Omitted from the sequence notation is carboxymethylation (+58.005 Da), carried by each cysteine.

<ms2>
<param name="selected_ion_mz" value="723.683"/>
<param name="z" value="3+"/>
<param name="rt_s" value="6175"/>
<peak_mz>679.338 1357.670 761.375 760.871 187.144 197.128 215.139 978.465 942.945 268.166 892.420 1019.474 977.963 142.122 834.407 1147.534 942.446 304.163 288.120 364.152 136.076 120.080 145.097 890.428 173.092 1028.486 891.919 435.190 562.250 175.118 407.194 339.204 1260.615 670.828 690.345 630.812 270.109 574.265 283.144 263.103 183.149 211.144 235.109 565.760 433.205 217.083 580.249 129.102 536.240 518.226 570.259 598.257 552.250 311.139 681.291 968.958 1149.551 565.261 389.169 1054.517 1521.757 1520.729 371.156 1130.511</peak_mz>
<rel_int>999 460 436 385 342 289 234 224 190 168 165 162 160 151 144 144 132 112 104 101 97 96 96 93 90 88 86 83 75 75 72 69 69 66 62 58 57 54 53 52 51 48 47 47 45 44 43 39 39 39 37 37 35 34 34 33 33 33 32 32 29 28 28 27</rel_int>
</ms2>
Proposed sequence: ITATDFYPLQEEAKEEER, 0.99
Modified residues: none
Monoisotopic mass: 2168.0273 Da
Intensity explained: 91%
Cleavages seen: 17 of 17
Protein match: Synaptojanin-2 (SYNJ2, O15056)
Residues: 99-116
Measured neutral mass: 2168.027 Da
Marked peaks: imm F = 120.080, imm Y = 136.076, internal TA-CO = 145.097, internal TA = 173.092, y1 = 175.118, internal PL-CO = 183.149, a2 = 187.144, b2-H2O = 197.128, internal PL = 211.144, b2 = 215.139, internal TD = 217.083, internal DF-CO = 235.109, internal DF = 263.103, b3-H2O = 268.166, internal ATD-H2O = 270.109, internal FY-CO = 283.144, internal ATD = 288.120, y2 = 304.163, internal FY = 311.139, internal PLQ = 339.204, internal TDF = 364.152, internal TATD = 389.169, y3 = 433.205, internal ATDF = 435.190, y4 = 562.250, y9-H2O++ = 565.261, y9-NH3++ = 565.760, y9++ = 574.265, y10++ = 630.812, y11-NH3++ = 670.828, y11++ = 679.338, y5 = 690.345, y12++ = 760.871, y6 = 761.375, y13++ = 834.407, y7 = 890.428, y14++ = 891.919, y14++ iso1 = 892.420, y15++ = 942.446, y15++ iso1 = 942.945, y16-H2O++ = 968.958, y16++ = 977.963, y16++ iso1 = 978.465, y8 = 1019.474, y17++ = 1028.486, y9-NH3 = 1130.511, y9 = 1147.534, y10 = 1260.615, y11 = 1357.670, y12 = 1520.729

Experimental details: Organism: Homo sapiens. Recorded for this sample: material: immortalized podocytes, streptavidin pulldown; treatment: BioID bait Rac1; genotype: wild type. Proteins were proteolysed with trypsin. Tandem mass spectra were obtained on Orbitrap Fusion.